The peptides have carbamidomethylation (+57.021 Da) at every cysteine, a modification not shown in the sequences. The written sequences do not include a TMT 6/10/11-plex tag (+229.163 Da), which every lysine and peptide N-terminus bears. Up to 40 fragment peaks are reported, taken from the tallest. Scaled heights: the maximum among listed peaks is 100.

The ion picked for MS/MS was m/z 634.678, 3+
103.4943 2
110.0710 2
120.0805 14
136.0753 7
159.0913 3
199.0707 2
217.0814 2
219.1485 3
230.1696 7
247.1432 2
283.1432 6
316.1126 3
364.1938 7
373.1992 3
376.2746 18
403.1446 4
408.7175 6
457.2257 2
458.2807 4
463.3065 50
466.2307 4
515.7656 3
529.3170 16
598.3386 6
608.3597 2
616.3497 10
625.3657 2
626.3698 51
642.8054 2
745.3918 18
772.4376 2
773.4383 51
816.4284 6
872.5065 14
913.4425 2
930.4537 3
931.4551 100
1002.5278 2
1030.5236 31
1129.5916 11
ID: DLASEADVVFYSK
Probability correct: 99%
Modified residues: only the fixed ones
Chemical formula: C81[13C]8H138N16[15N]2O27
Calculated monoisotopic mass: 1901.0188 Da
Matched intensity: 90%
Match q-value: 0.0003
From protein: Carbohydrate kinase PfkB domain-containing protein (CTHT_0065770, G0SGB9)
Protein positions: 142-154
Species: Chaetomium thermophilum
Order not shown by the fragments: D1-L2
Assigned peaks: {"F immonium": 120.0805, "Y immonium": 136.0753, "int SE-18": 199.0707, "int SE": 217.0814, "int VF-28": 219.1485, "intact tag": 230.1696, "int VF": 247.1432, "int EAD": 316.1126, "y1": 376.2746, "int SEAD": 403.1446, "b2": 458.2807, "y2": 463.3065, "b3": 529.3170, "b4-18": 598.3386, "y3-18": 608.3597, "b4": 616.3497, "y3": 626.3698, "b5": 745.3918, "y4": 773.4383, "b6": 816.4284, "y5": 872.5065, "b7-18": 913.4425, "b7": 931.4551, "a8": 1002.5278, "b8": 1030.5236, "b9": 1129.5916}

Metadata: Sample source (organism): Thermochaetoides thermophila. Digest: trypsin. Spectra were recorded on Q Exactive Plus using HCD fragmentation.